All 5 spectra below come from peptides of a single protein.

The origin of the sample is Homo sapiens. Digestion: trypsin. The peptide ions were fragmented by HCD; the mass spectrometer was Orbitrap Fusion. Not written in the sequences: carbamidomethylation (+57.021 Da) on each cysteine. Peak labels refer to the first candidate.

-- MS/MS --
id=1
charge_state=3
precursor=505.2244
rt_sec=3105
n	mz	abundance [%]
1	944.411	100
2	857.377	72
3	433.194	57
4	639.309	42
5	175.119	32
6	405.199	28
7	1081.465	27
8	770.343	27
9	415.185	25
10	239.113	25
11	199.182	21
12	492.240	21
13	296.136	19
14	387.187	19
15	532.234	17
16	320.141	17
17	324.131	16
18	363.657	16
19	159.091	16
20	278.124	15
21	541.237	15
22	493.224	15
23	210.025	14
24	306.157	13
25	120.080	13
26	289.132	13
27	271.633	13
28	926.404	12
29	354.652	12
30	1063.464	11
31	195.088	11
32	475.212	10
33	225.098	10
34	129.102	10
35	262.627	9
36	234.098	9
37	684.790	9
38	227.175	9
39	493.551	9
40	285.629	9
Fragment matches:
944.411,y7
857.377,y6
433.194,b4
639.309,y4
175.119,y1
405.199,a4
1081.465,y8
770.343,y5
415.185,b4-H2O
239.113,b2
492.240,y3
296.136,b3
532.234,y8-H2O(2+)
320.141,b6-H2O(2+)
363.657,b7-H2O(2+)
159.091,imm. W
278.124,b3-H2O
541.237,y8(2+)
306.157,y2
120.080,imm. F
289.132,y2-NH3
926.404,y7-H2O
1063.464,y8-H2O
195.088,internal GH
475.212,y3-NH3
225.098,internal HS
285.629,b5(2+)
Hits:
1. HTGHHSSMFWMR (confidence 0.99)

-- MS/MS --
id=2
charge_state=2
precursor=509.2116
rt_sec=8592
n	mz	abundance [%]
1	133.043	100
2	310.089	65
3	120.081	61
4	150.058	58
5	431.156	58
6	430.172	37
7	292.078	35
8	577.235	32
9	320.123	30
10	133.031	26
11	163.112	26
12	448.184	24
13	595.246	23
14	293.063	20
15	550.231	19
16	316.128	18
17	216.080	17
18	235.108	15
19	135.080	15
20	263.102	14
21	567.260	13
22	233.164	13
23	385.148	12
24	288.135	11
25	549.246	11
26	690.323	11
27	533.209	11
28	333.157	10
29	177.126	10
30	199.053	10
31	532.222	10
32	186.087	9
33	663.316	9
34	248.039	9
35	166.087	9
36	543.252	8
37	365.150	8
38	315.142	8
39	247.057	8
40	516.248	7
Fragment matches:
133.043,imm. C(cam)
310.089,y2
120.081,imm. F
150.058,y1
431.156,b4-NH3
430.172,b4-H2O
292.078,y2-H2O
577.235,b5-H2O
320.123,internal GFD
448.184,b4
595.246,b5
316.128,b3-NH3
235.108,internal FD-CO
263.102,internal FD
567.260,a5
690.323,b6-H2O
333.157,b3
186.087,b2
315.142,b3-H2O
Hits:
1. QGFDFLCM (confidence 0.99)

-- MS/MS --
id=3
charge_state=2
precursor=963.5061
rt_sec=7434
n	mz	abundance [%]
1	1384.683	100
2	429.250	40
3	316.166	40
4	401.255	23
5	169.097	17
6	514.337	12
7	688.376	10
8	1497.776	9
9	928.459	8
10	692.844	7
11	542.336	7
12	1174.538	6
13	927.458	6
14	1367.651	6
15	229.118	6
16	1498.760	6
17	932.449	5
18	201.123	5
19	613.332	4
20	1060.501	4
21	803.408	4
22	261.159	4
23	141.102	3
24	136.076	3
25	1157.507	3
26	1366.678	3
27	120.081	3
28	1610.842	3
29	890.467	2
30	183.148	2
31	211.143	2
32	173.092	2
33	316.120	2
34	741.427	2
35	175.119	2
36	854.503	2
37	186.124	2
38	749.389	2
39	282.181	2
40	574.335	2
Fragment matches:
1384.683,y12
429.250,b4
316.166,b3
401.255,a4
169.097,b2
514.337,a5
688.376,y6
1497.776,y13
692.844,y12(2+)
542.336,b5
1174.538,y10
1367.651,y12-NH3
932.449,y8
1060.501,y9
803.408,y7
261.159,internal FL
141.102,a2
1157.507,y10-NH3
1366.678,y12-H2O
120.081,imm. F
1610.842,y14
183.148,internal LP-CO
211.143,internal LP
175.119,y1
749.389,y13(2+)
574.335,y5
Hits:
1. PAFLLPLNQEDNTNLAR (confidence 0.99)

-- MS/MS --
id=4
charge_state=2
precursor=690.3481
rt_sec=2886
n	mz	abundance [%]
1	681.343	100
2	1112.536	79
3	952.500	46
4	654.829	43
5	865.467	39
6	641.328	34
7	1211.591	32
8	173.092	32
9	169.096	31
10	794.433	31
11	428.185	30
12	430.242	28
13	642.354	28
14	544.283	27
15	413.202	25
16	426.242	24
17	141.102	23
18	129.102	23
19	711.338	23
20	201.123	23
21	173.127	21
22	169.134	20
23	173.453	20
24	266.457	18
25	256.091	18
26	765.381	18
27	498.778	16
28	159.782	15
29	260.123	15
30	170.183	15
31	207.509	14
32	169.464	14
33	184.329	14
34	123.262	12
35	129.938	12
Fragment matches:
681.343,y6
1112.536,y10
952.500,y9
654.829,y12(2+)
865.467,y8
1211.591,y11
169.096,b2
794.433,y7
430.242,y4
544.283,y5
141.102,a2
Hits:
1. APVCSAIHNPTGR (confidence 0.99)

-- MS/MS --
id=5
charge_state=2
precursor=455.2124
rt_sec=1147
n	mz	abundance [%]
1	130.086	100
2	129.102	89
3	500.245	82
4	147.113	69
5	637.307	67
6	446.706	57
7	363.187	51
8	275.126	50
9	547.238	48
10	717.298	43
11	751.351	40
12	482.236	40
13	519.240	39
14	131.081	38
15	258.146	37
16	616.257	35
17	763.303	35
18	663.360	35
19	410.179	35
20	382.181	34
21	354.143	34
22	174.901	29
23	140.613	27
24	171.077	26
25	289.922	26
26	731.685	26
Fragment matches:
130.086,y1-NH3
129.102,y1-H2O
500.245,y4
147.113,y1
637.307,y5
446.706,p-NH3(2+)
363.187,y3
275.126,internal HH
547.238,b5
751.351,y6
482.236,y4-H2O
519.240,a5
131.081,a2
258.146,y2-H2O
616.257,b6-H2O
763.303,b7
410.179,b4
382.181,a4
354.143,internal HSE
Hits:
1. GTNHHSEK (confidence 0.99)

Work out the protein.
Protein arginine N-methyltransferase 5 (PRMT5, O14744).

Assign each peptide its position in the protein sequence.
QGFDFLCM (36-43), PAFLLPLNQEDNTNLAR (120-136), HTGHHSSMFWMR (143-154), GTNHHSEK (268-275), APVCSAIHNPTGR (619-631).

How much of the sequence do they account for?
58 of the 637 residues, or 9%.